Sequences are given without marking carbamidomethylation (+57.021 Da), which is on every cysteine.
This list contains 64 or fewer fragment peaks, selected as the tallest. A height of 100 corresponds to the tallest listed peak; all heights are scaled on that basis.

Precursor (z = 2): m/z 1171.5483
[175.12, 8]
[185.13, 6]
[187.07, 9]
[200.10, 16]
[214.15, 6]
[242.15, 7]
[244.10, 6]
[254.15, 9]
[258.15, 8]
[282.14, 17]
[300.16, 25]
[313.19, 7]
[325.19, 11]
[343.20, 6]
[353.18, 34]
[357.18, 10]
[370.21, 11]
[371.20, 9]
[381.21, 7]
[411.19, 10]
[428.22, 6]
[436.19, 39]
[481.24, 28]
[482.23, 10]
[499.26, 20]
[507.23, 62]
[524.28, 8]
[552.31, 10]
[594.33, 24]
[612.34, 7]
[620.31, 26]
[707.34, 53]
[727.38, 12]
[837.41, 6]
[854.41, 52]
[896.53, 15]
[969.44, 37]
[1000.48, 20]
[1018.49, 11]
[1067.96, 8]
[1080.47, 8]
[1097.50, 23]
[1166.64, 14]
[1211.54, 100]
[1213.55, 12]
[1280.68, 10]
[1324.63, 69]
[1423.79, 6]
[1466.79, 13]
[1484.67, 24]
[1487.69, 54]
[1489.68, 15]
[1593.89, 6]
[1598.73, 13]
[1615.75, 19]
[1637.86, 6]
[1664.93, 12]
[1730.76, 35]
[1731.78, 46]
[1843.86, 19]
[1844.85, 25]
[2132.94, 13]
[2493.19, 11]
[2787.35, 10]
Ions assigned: 436.19 is y3, 507.23 is y4, 620.31 is y5, 707.34 is y6, 854.41 is y7, 969.44 is y8, 1097.50 is y9, 1211.54 is y10, 1324.63 is y11, 1487.69 is y12, 1615.75 is y13, 1730.76 is y14, 1843.86 is y15, 187.07 is b2, 300.16 is b3, 371.20 is b4, 499.26 is b5, 612.34 is b6, 1018.49 is b9, 258.15 is y2-18, 1080.47 is y9-17, 1598.73 is y13-17, 282.14 is b3-18, 353.18 is b4-18, 481.24 is b5-18, 482.23 is b5-17, 594.33 is b6-18, 837.41 is b8-18, 1000.48 is b9-18, 343.20 is a4, 185.13 is int(LA), 200.10 is int(AQ), 214.15 is int(QL-28), 242.15 is int(QL), 244.10 is int(DQ), 313.19 is int(LAQ), 357.18 is int(QLD), 370.21 is int(GLAQ), 428.22 is int(AQLD), 1731.78 is y14 M+1, 1844.85 is y15 M+1
Peptide candidates:
- EGLAQLDQYINQDFSLACEK (firm)
Mods: only the fixed ones; Calculated mass: 2341.0896 Da; Intensity explained: 80%; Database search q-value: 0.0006; Residues the ladder does not order: E1-G2, C18-K20

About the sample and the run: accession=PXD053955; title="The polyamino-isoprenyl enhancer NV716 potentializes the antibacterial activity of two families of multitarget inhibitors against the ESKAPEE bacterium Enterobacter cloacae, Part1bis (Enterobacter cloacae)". Sample organism: Enterobacter cloacae. The proteins underwent trypsin digestion. The peptides were measured on Q Exactive Plus. Charge deconvolution was applied to those fragments whose charge was readable.